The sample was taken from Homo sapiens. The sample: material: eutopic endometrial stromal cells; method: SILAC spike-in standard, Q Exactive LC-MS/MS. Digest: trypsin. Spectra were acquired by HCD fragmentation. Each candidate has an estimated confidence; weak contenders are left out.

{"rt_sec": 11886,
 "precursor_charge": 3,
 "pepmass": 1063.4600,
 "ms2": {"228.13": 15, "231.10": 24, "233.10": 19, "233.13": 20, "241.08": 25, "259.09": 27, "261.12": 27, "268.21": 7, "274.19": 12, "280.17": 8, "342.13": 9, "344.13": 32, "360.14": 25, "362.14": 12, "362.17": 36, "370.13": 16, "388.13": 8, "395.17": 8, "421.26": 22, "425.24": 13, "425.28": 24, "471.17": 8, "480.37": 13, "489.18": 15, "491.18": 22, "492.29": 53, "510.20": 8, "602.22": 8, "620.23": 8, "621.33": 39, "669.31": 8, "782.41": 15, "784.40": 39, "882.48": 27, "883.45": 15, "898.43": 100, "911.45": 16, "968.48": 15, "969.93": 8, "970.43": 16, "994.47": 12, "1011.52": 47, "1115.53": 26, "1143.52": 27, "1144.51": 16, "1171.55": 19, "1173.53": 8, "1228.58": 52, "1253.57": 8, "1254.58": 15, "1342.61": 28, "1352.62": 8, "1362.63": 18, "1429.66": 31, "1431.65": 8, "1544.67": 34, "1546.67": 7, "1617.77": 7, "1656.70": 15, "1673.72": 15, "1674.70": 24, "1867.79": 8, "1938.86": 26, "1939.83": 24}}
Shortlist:
- (+43.01)-MTEEEVEM(+15.99)LVAGHEDSNGC(+57.02)INYEAFVR (favoured, 75%)
- (+43.01)-M(+15.99)TEEEVEMLVAGHEDSNGC(+57.02)INYEAFVR (outside chance, 20%)
The fragments leave the site open.
Protein match: Myosin light polypeptide 6 (MYL6, P60660)
Residues: 120-146
Precursor neutral mass: 3187.358 Da
Fragment matches for the leading candidate: 898.43 = y7, 492.29 = y4, 1228.58 = y10, 1011.52 = y8, 784.40 = y6, 621.33 = y5, 1544.67 = y13, 1429.66 = y12, 1342.61 = y11, 261.12 = int M(+15.99)L, 259.09 = int EE, 1938.86 = y17, 241.08 = int EE-H2O, 360.14 = int TEE, 231.10 = int TE, 421.26 = y3, 233.13 = int M(+15.99)L-CO, 1171.55 = y9, 370.13 = int EEE-H2O, 970.43 = y17(2+) isotope, 1656.70 = y14-NH3, 1254.58 = y22-H2O(2+), 489.18 = int TEEE, 1673.72 = y14, 228.13 = int IN, 274.19 = y2, 342.13 = int TEE-H2O, 1867.79 = y16, 388.13 = int EEE, 395.17 = int AGHE, 969.93 = y17(2+)